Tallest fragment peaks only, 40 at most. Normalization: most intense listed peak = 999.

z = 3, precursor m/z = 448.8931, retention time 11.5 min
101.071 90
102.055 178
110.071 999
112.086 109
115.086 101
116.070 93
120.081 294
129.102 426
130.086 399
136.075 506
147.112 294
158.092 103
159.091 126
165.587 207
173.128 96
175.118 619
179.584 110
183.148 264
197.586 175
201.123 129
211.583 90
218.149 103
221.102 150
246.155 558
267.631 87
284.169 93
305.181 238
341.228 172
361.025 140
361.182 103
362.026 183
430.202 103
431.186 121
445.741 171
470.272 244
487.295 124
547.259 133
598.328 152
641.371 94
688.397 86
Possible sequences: {"RLAEQAEWDAR": "confident"}
Calculated monoisotopic mass: 1343.6582 Da | Precursor mass error: -0.6 ppm | Intensity explained: 31% | Precursor neutral mass: 1343.657 Da | Residues whose order the peaks leave open: R1-A3, A6-E7
Peak identities: y1+ = 175.118, y2+ = 246.155, b4+ = 470.272, imm. E = 102.055, b3+ = 341.228, b5+ = 598.328, y4+ = 547.259, imm. W = 159.091, imm. R-NH3 = 112.086, y1-NH3+ = 158.092, y3+ = 361.182, imm. Q = 101.071

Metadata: Cleaved with trypsin. Mass spectrometer Q Exactive, fragmentation HCD.